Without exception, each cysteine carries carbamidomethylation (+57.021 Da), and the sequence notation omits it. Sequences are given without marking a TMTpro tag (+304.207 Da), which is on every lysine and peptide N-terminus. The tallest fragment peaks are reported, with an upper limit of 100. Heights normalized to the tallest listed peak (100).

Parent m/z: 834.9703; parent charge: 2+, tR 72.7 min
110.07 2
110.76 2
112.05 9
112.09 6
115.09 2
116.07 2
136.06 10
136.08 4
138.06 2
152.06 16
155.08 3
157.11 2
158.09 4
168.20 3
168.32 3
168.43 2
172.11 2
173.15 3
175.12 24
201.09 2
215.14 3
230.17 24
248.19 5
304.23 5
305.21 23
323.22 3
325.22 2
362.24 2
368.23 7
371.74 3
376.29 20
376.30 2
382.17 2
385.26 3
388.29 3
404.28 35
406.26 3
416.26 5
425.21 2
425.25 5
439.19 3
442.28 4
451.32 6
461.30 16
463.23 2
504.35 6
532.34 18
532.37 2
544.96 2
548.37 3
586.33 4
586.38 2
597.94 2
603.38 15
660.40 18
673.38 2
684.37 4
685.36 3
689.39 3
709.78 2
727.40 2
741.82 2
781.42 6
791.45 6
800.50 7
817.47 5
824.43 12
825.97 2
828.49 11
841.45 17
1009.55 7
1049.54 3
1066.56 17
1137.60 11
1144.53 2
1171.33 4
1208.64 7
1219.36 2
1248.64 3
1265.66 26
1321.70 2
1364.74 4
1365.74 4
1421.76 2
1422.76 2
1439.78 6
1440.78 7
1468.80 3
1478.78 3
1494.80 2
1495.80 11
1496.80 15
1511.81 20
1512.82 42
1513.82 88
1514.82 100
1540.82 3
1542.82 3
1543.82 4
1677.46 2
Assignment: VGAAGPAPGTGSGPLR - 99%
PTMs: only the fixed ones; Chemical formula: C66[13C]7H122N20[15N]2O22; Share of listed intensity explained: 39%; Bonds covered: 10 of 15; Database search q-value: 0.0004; Protein match: E3 ubiquitin-protein ligase HECTD3 (HECTD3, Q5T447); Residues: 75-90; Protein's organism: Homo sapiens; Order not shown by the fragments: P6-A7, P8-T10, G11-S12, P14-L15
What each peak is: R-NH3 immonium at 112.09 | y1-H2O+ at 157.11 | y1-NH3+ at 158.09 | y1+ at 175.12 | intact tag at 305.21 | y3-NH3+ at 368.23 | a1+ at 376.29 | y3+ at 385.26 | b1+ at 404.28 | y4-NH3+ at 425.25 | y4+ at 442.28 | b2+ at 461.30 | a3+ at 504.35 | b3+ at 532.34 | y6+ at 586.33 | b4+ at 603.38 | b5+ at 660.40 | a7+ at 800.50 | y9-NH3+ at 824.43 | p-H2O++ at 825.97 | b7+ at 828.49 | y9+ at 841.45 | y11+ at 1009.55 | y12-NH3+ at 1049.54 | y12+ at 1066.56 | y13+ at 1137.60 | y14+ at 1208.64 | y15-NH3+ at 1248.64 | y15+ at 1265.66

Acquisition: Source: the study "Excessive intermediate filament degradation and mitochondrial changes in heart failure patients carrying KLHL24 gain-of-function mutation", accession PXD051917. Derived from Homo sapiens. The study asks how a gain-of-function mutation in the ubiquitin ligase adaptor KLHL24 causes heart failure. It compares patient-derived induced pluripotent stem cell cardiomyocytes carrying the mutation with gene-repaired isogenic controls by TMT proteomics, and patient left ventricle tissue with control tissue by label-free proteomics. Proteolytic enzyme: trypsin. Acquisition details: instrument Orbitrap Exploris 480, fragmentation HCD.